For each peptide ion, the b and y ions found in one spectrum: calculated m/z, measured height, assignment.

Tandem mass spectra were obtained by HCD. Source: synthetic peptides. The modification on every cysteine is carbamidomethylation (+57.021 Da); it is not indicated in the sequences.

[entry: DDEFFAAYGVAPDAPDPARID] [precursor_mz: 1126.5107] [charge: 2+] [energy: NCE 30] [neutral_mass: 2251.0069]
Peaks
- 1745.849 ... 20 y17
- 1598.781 ... 100 y16
- 1527.744 ... 150 y15
- 1456.707 ... 260 y14
- 1293.643 ... 470 y13
- 1236.622 ... 110 y12
- 1137.553 ... 490 y11
- 1115.468 ... 20 b10
- 1066.516 ... 659 y10
- 1016.400 ... 70 b9
- 969.464 ... 50 y9
- 959.378 ... 50 b8
- 854.437 ... 500 y8
- 796.315 ... 160 b7
- 783.400 ... 120 y7
- 725.278 ... 150 b6
- 686.347 ... 20 y6
- 654.241 ... 90 b5
- 571.320 ... 999 y5
- 507.172 ... 220 b4
- 403.230 ... 40 y3
- 360.104 ... 340 b3
- 231.061 ... 120 b2

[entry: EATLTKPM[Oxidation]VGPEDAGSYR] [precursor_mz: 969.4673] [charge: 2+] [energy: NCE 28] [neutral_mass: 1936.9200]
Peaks
- 1523.716 ... 47 y14
- 1422.668 ... 82 y13
- 1385.662 ... 106 b13
- 1294.573 ... 999 y12
- 1270.635 ... 24 b12
- 1197.521 ... 24 y11
- 1050.485 ... 71 y10
- 1044.539 ... 12 b10
- 987.518 ... 82 b9
- 951.417 ... 329 y9
- 904.946 ... 94 y17^2
- 894.395 ... 82 y8
- 888.450 ... 24 b8
- 869.427 ... 94 y16^2
- 818.904 ... 94 y15^2
- 762.362 ... 141 y14^2
- 711.838 ... 200 y13^2
- 668.300 ... 47 y6
- 647.790 ... 59 y12^2
- 644.361 ... 82 b6
- 553.273 ... 376 y5
- 516.266 ... 223 b5
- 482.236 ... 24 y4
- 415.219 ... 106 b4
- 338.182 ... 12 y2
- 302.135 ... 141 b3
- 175.119 ... 47 y1

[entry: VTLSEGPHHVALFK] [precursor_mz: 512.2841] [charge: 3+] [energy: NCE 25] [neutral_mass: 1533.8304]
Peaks
- 1005.563 ... 10 y9
- 718.388 ... 579 y13^2
- 714.430 ... 20 y6
- 667.864 ... 999 y12^2
- 611.322 ... 420 y11^2
- 567.806 ... 60 y10^2
- 503.285 ... 90 y9^2
- 478.302 ... 20 y4
- 474.774 ... 20 y8^2
- 294.181 ... 40 y2
- 201.123 ... 190 b2
- 147.113 ... 20 y1

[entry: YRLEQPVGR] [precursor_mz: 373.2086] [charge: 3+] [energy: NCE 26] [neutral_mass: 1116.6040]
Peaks
- 690.357 ... 200 b5
- 562.298 ... 420 b4
- 556.320 ... 20 y5
- 477.778 ... 10 y8^2
- 433.256 ... 100 b3
- 428.262 ... 999 y4
- 394.208 ... 10 b6^2
- 345.682 ... 60 b5^2
- 331.209 ... 260 y3
- 320.172 ... 120 b2
- 281.653 ... 80 b4^2
- 232.140 ... 300 y2
- 214.634 ... 310 y4^2
- 175.119 ... 40 y1

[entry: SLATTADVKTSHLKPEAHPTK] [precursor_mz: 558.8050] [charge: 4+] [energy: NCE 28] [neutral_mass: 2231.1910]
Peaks
- 930.502 ... 60 y17^2
- 907.500 ... 10 y8
- 879.979 ... 40 y16^2
- 844.460 ... 80 y15^2
- 786.946 ... 30 y14^2
- 779.405 ... 130 y7
- 737.412 ... 40 y13^2
- 715.727 ... 20 y20^3
- 678.032 ... 999 y19^3
- 673.365 ... 40 y12^2
- 654.353 ... 260 y18^3
- 620.671 ... 120 y17^3
- 586.988 ... 40 y16^3
- 524.967 ... 50 y14^3
- 510.795 ... 10 y9^2
- 454.253 ... 20 y8^2
- 390.206 ... 30 y7^2
- 345.213 ... 60 y3
- 272.160 ... 30 b3
- 201.123 ... 200 b2

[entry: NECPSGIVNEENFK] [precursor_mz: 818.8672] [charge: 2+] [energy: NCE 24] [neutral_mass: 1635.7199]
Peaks
- 1393.642 ... 100 y12
- 1233.611 ... 999 y11
- 1136.558 ... 70 y10
- 1100.468 ... 10 b10
- 1049.526 ... 100 y9
- 992.505 ... 50 y8
- 879.421 ... 270 y7
- 857.382 ... 40 b8
- 780.352 ... 200 y6
- 761.846 ... 20 y13^2
- 758.314 ... 70 b7
- 697.324 ... 779 y12^2
- 666.309 ... 50 y5
- 645.230 ... 20 b6
- 617.309 ... 200 y11^2
- 588.208 ... 20 b5
- 537.267 ... 50 y4
- 408.224 ... 50 y3
- 404.123 ... 729 b3
- 294.181 ... 30 y2
- 244.093 ... 240 b2
- 147.113 ... 30 y1

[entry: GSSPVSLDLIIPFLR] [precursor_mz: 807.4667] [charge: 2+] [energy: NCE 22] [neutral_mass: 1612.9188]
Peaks
- 1439.814 ... 20 b14
- 1382.841 ... 50 y12
- 1285.788 ... 60 y11
- 1186.719 ... 350 y10
- 1099.687 ... 210 y9
- 1082.609 ... 220 b11
- 986.603 ... 500 y8
- 969.525 ... 150 b10
- 871.576 ... 200 y7
- 856.441 ... 110 b9
- 758.492 ... 310 y6
- 743.357 ... 50 b8
- 735.440 ... 140 y13^2
- 691.924 ... 709 y12^2
- 645.408 ... 450 y5
- 628.330 ... 100 b7
- 532.324 ... 999 y4
- 515.246 ... 20 b6
- 435.271 ... 20 y3
- 428.214 ... 100 b5
- 329.146 ... 20 b4
- 175.119 ... 20 y1

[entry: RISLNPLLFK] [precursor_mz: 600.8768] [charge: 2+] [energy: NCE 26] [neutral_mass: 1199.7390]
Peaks
- 1054.641 ... 340 b9
- 1044.645 ... 40 y9
- 931.561 ... 20 y8
- 907.572 ... 999 b8
- 794.488 ... 529 b7
- 731.445 ... 20 y6
- 617.402 ... 140 y5
- 584.352 ... 480 b5
- 527.824 ... 30 b9^2
- 470.309 ... 20 b4
- 454.290 ... 210 b8^2
- 407.265 ... 210 y3
- 397.748 ... 300 b7^2
- 341.206 ... 340 b6^2
- 294.181 ... 719 y2
- 292.679 ... 20 b5^2
- 147.113 ... 260 y1

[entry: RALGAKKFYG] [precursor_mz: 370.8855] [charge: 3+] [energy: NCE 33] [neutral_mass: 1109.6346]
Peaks
- 725.478 ... 70 b7
- 642.361 ... 100 y5
- 597.383 ... 450 b6
- 518.309 ... 40 b9^2
- 514.266 ... 130 y4
- 469.288 ... 370 b5
- 436.777 ... 330 b8^2
- 398.251 ... 999 b4
- 385.713 ... 50 y7^2
- 363.243 ... 150 b7^2
- 341.230 ... 200 b3
- 239.103 ... 180 y2
- 228.146 ... 859 b2

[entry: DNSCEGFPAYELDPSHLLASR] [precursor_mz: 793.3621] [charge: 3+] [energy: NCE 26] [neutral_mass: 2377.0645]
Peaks
- 1568.807 ... 30 y14
- 1400.717 ... 30 y12
- 1237.654 ... 50 y11
- 1108.611 ... 60 y10
- 1075.005 ... 100 y19^2
- 1031.489 ... 80 y18^2
- 995.527 ... 110 y9
- 951.473 ... 180 y17^2
- 886.952 ... 320 y16^2
- 880.500 ... 240 y8
- 858.441 ... 140 y15^2
- 810.272 ... 30 b7
- 784.907 ... 999 y14^2
- 783.447 ... 20 y7
- 736.381 ... 40 y13^2
- 700.862 ... 80 y12^2
- 696.415 ... 20 y6
- 663.204 ... 10 b6
- 619.330 ... 30 y11^2
- 606.182 ... 20 b5
- 559.356 ... 20 y5
- 554.809 ... 20 y10^2
- 498.267 ... 20 y9^2
- 477.140 ... 20 b4
- 446.272 ... 30 y4
- 440.754 ... 70 y8^2
- 333.188 ... 30 y3
- 317.109 ... 90 b3
- 262.151 ... 20 y2
- 230.077 ... 140 b2
- 175.119 ... 20 y1

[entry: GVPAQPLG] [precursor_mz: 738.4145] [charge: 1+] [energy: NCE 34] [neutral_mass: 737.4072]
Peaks
- 663.382 ... 70 b7
- 582.325 ... 999 y6
- 550.298 ... 50 b6
- 453.246 ... 649 b5
- 414.235 ... 180 y4
- 325.187 ... 110 b4
- 286.176 ... 889 y3
- 254.150 ... 50 b3
- 189.123 ... 140 y2

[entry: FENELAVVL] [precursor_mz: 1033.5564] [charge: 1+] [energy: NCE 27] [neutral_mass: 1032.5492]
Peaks
- 902.462 ... 460 b8
- 803.393 ... 999 b7
- 704.325 ... 929 b6
- 633.288 ... 360 b5
- 520.204 ... 380 b4
- 391.161 ... 180 b3
- 277.118 ... 100 b2

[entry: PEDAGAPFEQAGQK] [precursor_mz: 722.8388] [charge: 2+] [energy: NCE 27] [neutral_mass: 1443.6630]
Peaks
- 1218.575 ... 272 y12
- 1103.548 ... 182 y11
- 1032.511 ... 272 y10
- 904.452 ... 999 y8
- 541.225 ... 545 b6
- 413.167 ... 182 b4
- 342.130 ... 272 b3
- 227.103 ... 272 b2

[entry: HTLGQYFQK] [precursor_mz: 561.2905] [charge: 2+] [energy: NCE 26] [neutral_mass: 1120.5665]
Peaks
- 984.515 ... 799 y8
- 975.468 ... 240 b8
- 883.467 ... 999 y7
- 847.410 ... 290 b7
- 770.383 ... 380 y6
- 713.362 ... 40 y5
- 700.341 ... 380 b6
- 585.303 ... 110 y4
- 537.278 ... 170 b5
- 492.761 ... 20 y8^2
- 424.208 ... 40 b7^2
- 422.240 ... 170 y3
- 409.219 ... 30 b4
- 352.198 ... 60 b3
- 350.674 ... 60 b6^2
- 275.171 ... 170 y2
- 239.114 ... 839 b2
- 147.113 ... 240 y1